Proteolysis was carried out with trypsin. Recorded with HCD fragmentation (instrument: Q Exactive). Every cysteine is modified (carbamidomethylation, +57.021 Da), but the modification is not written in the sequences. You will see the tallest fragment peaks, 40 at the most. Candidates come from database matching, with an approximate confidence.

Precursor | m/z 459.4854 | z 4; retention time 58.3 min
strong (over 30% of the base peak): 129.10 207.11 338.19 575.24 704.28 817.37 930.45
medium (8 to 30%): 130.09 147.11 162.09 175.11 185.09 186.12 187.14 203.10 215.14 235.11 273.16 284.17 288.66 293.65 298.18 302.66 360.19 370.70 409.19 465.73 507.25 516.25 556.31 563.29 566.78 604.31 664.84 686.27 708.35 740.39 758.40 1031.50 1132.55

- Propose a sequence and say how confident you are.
  FSGKSPVTTLLECMHK - 99%

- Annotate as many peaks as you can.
  817.37 is y6, 704.28 is y5, 930.45 is y7, 129.10 is y1-H2O, 575.24 is y4, 207.11 is a2, 187.14 is int TL-CO, 566.78 is y9++, 284.17 is y2, 465.73 is y7++, 302.66 is b6++, 507.25 is b5, 298.18 is int PVT, 409.19 is y6++, 235.11 is b2, 185.09 is int SP, 130.09 is y1-NH3, 686.27 is y5-H2O, 203.10 is int TT, 516.25 is y8++, 186.12 is int GK, 175.11 is int TT-CO, 1031.50 is y8, 563.29 is y15+++, 604.31 is b6, 293.65 is b6-H2O++, 215.14 is int TL, 360.19 is int SGKS, 1132.55 is y9, 273.16 is int SGK, 664.84 is y11++, 708.35 is y12++, 147.11 is y1

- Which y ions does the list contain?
  y1, y2, y4, y5, y6, y7, y8, y9, y11, y12 and y15.